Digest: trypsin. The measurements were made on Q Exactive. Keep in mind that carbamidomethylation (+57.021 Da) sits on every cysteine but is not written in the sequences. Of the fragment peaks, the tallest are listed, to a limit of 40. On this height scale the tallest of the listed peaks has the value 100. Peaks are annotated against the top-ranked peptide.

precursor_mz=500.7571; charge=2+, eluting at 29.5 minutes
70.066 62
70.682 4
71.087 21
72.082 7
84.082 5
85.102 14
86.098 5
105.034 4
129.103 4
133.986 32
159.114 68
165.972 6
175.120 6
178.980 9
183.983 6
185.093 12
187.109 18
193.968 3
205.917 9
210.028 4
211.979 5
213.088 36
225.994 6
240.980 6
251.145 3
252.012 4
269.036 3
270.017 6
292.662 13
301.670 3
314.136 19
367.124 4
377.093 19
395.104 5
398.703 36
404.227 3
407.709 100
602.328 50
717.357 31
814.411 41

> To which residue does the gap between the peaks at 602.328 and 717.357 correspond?
A difference of 115.029 is observed; it matches aspartate (D), residue mass 115.027.

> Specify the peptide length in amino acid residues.
Peptide length = 9 residues.

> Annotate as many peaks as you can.
y1 +R 175.120
y3 +QT 404.227
y4++ +P 251.145
y5 +T 602.328
y5++ 301.670
y6 +D 717.357
y7 +P 814.411
y7++ 407.709
b2 +SV 187.109
y5-H2O++ 292.662
y7-H2O++ 398.703
a2 159.114
PD-CO internal 185.093
PD internal 213.088
PDT internal 314.136
immonium P 70.066
immonium V 72.082

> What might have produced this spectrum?
SVPDTPQTR, 99%

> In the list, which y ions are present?
y1, y3, y4, y5, y6 and y7.

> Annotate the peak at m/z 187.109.
m/z 187.109 represents b2, namely the first 2 residues (SV), charge 1+.

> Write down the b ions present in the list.
b2.

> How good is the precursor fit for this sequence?
The calculated m/z equals 500.7565; accordingly, the error equals +1.1 ppm.